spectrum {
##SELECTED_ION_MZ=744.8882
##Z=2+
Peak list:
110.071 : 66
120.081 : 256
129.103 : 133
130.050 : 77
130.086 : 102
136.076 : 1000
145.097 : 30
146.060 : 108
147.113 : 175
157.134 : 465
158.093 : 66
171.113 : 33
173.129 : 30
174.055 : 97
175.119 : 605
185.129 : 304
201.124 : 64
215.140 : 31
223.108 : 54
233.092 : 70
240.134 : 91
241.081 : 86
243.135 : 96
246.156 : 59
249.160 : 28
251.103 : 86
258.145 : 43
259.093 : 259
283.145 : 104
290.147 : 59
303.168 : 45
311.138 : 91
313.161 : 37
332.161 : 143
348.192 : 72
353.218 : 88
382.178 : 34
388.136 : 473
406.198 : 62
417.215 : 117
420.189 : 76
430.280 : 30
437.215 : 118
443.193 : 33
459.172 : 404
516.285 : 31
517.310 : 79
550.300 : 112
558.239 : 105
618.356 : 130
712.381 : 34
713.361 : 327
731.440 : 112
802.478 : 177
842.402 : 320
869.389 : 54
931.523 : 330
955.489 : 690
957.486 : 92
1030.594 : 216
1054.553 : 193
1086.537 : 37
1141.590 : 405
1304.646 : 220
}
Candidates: {"ALYSVIEYIFDR": 0.99}
Chemical formula: C71H105N15O20
Monoisotopic mass: 1487.7660 Da
Mass error: -2.8 ppm
Intensity explained: 57%
Residues whose order the peaks leave open: A1-L2
Marked peaks:
120.081 → imm(F)
136.076 → imm(Y)
157.134 → a2
158.093 → y1-NH3
175.119 → y1
185.129 → b2
215.140 → internal-IE-CO
223.108 → internal-YS-CO
233.092 → internal-YS-H2O
243.135 → internal-IE
251.103 → internal-YS
290.147 → y2
348.192 → b3
406.198 → internal-IEY
417.215 → b4-H2O
420.189 → y3-NH3
437.215 → y3
516.285 → b5-H2O
550.300 → y4
713.361 → y5
842.402 → y6
955.489 → y7
1054.553 → y8
1141.590 → y9
1304.646 → y10

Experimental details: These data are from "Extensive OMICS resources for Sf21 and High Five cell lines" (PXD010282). The study covers Spodoptera frugiperda and Trichoplusia ni. Proteolysis: trypsin. Multiply charged fragments may be listed at their singly charged m/z, since the data were charge-deconvoluted.